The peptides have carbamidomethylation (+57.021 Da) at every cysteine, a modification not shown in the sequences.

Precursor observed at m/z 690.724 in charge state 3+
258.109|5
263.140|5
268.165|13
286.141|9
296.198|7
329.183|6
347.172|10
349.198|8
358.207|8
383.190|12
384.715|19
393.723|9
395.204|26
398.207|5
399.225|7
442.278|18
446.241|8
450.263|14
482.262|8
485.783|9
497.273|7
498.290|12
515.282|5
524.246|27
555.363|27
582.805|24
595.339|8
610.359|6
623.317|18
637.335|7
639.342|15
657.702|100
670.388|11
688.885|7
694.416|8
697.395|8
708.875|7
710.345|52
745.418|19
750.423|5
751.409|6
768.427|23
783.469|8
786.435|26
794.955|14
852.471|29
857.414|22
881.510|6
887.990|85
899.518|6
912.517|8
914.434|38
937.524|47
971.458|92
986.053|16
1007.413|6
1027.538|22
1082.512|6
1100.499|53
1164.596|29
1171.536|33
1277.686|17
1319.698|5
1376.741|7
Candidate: VPVADVLVIHDELDLPLGR
Conf.: 99%
Mods: none | Chemical formula: C94H156N24O28 | Cleavages seen: 15 of 18 | From protein: Peptidyl-tRNA hydrolase (pth, Q1D292) | Taxon: Myxococcus xanthus | Neutral mass: 2069.150 Da | Stretches of unproven order: P16-R19
Annotation:
m/z 442.278: y4
m/z 555.363: y5
m/z 670.388: y6
m/z 783.469: y7
m/z 912.517: y8
m/z 1027.538: y9
m/z 1164.596: y10
m/z 582.805: y10^2
m/z 1277.686: y11
m/z 639.342: y11^2
m/z 1376.741: y12
m/z 688.885: y12^2
m/z 745.418: y13^2
m/z 794.955: y14^2
m/z 852.471: y15^2
m/z 887.990: y16^2
m/z 937.524: y17^2
m/z 986.053: y18^2
m/z 657.702: y18^3
m/z 296.198: b3
m/z 482.262: b5
m/z 694.416: b7
m/z 786.435: y14-17^2
m/z 268.165: internal PVA
m/z 286.141: internal VAD
m/z 383.190: internal PVAD
m/z 399.225: internal ADVL
Apparently also in the isolation window: VQTSVLSALAEGGFSVEGYR, 3+, precursor 690.69. Ions: b3 329.183, y3 395.204, b5 515.282, y4 524.246, y5 623.317, y6 710.345, y7 857.414, b9 899.518, y8 914.434, y9 971.458, y10 1100.499, y11 1171.536

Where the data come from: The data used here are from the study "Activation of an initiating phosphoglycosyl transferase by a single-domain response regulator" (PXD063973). The sample derives from Myxococcus xanthus DK 1622. Sample details: strain: DK1622 background; material: cells. Digestion protease: trypsin. How were the spectra acquired? On Orbitrap Exploris 480, using HCD.